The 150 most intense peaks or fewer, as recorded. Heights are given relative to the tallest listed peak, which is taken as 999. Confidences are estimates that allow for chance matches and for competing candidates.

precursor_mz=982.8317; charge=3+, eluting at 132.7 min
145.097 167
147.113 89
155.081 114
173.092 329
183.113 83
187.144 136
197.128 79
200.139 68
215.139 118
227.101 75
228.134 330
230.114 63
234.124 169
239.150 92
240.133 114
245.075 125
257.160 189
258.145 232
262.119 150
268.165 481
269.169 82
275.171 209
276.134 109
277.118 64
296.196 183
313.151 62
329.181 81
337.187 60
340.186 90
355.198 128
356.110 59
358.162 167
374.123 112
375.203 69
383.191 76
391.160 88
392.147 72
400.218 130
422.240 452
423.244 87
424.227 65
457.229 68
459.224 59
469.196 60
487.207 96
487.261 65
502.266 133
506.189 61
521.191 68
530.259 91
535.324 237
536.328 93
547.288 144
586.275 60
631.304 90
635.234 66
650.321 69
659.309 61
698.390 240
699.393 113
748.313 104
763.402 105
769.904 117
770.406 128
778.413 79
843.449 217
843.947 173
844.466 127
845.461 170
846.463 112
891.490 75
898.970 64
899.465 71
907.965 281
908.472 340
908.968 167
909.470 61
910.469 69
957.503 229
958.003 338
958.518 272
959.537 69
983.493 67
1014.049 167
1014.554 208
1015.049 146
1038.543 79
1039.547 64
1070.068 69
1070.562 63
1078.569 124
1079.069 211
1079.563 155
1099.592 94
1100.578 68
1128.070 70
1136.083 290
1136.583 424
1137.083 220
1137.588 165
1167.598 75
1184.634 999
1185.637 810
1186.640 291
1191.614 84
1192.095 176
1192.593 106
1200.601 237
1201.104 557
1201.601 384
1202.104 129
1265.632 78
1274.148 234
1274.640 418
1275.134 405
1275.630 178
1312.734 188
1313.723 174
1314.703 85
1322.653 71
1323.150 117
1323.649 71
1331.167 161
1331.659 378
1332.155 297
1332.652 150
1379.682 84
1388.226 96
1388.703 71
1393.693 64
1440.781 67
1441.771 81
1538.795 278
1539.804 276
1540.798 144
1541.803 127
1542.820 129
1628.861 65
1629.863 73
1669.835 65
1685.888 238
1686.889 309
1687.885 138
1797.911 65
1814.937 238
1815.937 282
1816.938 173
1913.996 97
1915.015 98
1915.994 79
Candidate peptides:
1. ATLNFEDELVEGSTQKPELFYLFQK	0.99
Modified residues: none; Theoretical neutral mass: 2945.4699 Da; Precursor error: +1.2 ppm; Order not shown by the fragments: A1-T2, S13-T14, P17-L19
Fragment ions: a2 = 145.10 | y1 = 147.11 | b2-H2O = 155.08 | b2 = 173.09 | internal TL-CO = 187.14 | internal TL-H2O = 197.13 | internal LN-CO = 200.14 | internal TL = 215.14 | internal PE = 227.10 | internal LN = 228.13 | internal TQ = 230.11 | internal NF-CO = 234.12 | internal ED = 245.08 | y2-H2O = 257.16 | y2-NH3 = 258.15 | internal NF = 262.12 | y4 2+ = 268.17 | y2 = 275.17 | internal FQ = 276.13 | internal FE = 277.12 | internal TLN = 329.18 | internal KPE-H2O = 337.19 | internal PEL = 340.19 | internal KPE = 355.20 | internal DEL = 358.16 | internal LNF = 375.20 | b4-NH3 = 383.19 | internal NFE = 391.16 | internal FED = 392.15 | b4 = 400.22 | y3 = 422.24 | y3 13C = 423.24 | internal DELV = 457.23 | internal EDEL = 487.21 | internal NFED = 506.19 | internal FEDE = 521.19 | b5-NH3 = 530.26 | y4 = 535.32 | y4 13C = 536.33 | b5 = 547.29 | internal PELFY = 650.32 | b6-NH3 = 659.31 | y5 = 698.39 | y5 13C = 699.39 | internal PELFYL = 763.40 | y14 2+ = 843.45 | y14 2+ 13C = 843.95 | y6 = 845.46 | y6 13C = 846.46 | y15-H2O 2+ = 898.97 | y15-H2O 2+ 13C = 899.47 | y15 2+ = 907.97 | y15 2+ 13C = 908.47 | y15 2+ 13C2 = 908.97 | y15 2+ 13C3 = 909.47 | y16 2+ = 957.50 | y16 2+ 13C = 958.00 | y17 2+ = 1014.05 | y17 2+ 13C = 1014.55 | y17 2+ 13C2 = 1015.05 | y18 2+ = 1078.57 | y18 2+ 13C = 1079.07 | y18 2+ 13C2 = 1079.56 | y19 2+ = 1136.08 | y19 2+ 13C = 1136.58 | y19 2+ 13C2 = 1137.08 | y19 2+ 13C3 = 1137.59 | y9-NH3 = 1167.60 | y9 = 1184.63 | y9 13C = 1185.64 | y9 13C2 = 1186.64 | y20-NH3 2+ = 1192.10 | y20-NH3 2+ 13C = 1192.59 | y20 2+ = 1200.60 | y20 2+ 13C = 1201.10 | y20 2+ 13C2 = 1201.60 | y20 2+ 13C3 = 1202.10 | y21-NH3 2+ = 1265.63 | y21 2+ = 1274.15 | y21 2+ 13C = 1274.64 | y21 2+ 13C2 = 1275.13 | y21 2+ 13C3 = 1275.63 | y10 = 1312.73 | y22-NH3 2+ = 1322.65 | y22-NH3 2+ 13C = 1323.15 | y22-NH3 2+ 13C2 = 1323.65 | y22 2+ = 1331.17 | y22 2+ 13C = 1331.66 | y22 2+ 13C2 = 1332.16 | y22 2+ 13C3 = 1332.65 | y11 = 1440.78 | y13 = 1628.86 | y13 13C = 1629.86 | y14 = 1685.89 | y14 13C = 1686.89 | y14 13C2 = 1687.89 | y15-NH3 = 1797.91 | y15 = 1814.94 | y15 13C = 1815.94 | y15 13C2 = 1816.94 | y16 = 1914.00 | y16 13C = 1915.02

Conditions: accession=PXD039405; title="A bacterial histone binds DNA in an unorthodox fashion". The proteins underwent trypsin digestion. Fragmentation was done with HCD.